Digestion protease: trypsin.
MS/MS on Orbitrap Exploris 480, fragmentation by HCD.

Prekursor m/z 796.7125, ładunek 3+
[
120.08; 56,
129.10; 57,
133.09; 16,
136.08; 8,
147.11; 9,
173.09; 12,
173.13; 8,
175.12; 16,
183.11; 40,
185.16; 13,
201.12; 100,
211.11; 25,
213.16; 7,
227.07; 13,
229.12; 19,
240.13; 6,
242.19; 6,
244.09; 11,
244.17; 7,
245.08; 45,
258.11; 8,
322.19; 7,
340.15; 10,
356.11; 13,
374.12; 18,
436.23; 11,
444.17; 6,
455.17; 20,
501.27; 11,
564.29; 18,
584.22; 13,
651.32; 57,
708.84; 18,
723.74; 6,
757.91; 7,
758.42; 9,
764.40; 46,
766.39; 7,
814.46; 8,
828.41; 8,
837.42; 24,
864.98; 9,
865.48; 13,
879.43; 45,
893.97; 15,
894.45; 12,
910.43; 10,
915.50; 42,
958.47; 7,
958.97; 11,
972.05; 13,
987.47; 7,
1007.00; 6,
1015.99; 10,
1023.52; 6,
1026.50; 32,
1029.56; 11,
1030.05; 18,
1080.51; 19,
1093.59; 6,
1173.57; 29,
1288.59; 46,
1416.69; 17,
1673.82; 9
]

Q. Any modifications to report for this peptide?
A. No, none.

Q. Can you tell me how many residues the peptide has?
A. It contains 20 residues.

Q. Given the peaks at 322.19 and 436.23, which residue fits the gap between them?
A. The peaks are 114.04 apart, matching asparagine (N) with residue mass 114.04.

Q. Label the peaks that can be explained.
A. 175.12 y1 +R; 322.19 y2 +F; 436.23 y3 +N; 564.29 y4 +Q; 651.32 y5 +S; 764.40 y6 +L; 879.43 y7 +D; 1026.50 y8 +F; 1173.57 y9 +F; 1288.59 y10 +D; 1416.69 y11 +K; 708.84 y11²⁺; 1673.82 y14 +GSL; 837.42 y14²⁺; 958.47 y16²⁺ +EI; 1015.99 y17²⁺ +D; 1080.51 y18²⁺ +E; 229.12 b2 +EV; 828.41 y14-H2O²⁺; 211.11 b2-H2O; 340.15 b3-H2O; 455.17 b4-H2O; 584.22 b5-H2O; 201.12 a2; 227.07 int. ED-H2O; 242.19 int. LK; 245.08 int. ED; 356.11 int. EDE-H2O; 374.12 int. EDE; 120.08 immonium F; 958.97 y16²⁺+i

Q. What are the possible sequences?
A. EVEDEIGSLKDFFDLSQNFR (0.99)

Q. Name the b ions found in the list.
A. b2.

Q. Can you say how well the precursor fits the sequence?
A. From the calculated m/z, 796.7166, an error of -5.2 ppm follows.

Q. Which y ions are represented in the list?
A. y1, y2, y3, y4, y5, y6, y7, y8, y9, y10, y11, y14, y16, y17 and y18.

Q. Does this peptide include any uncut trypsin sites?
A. Cleavage did not occur after K10; the total is 1.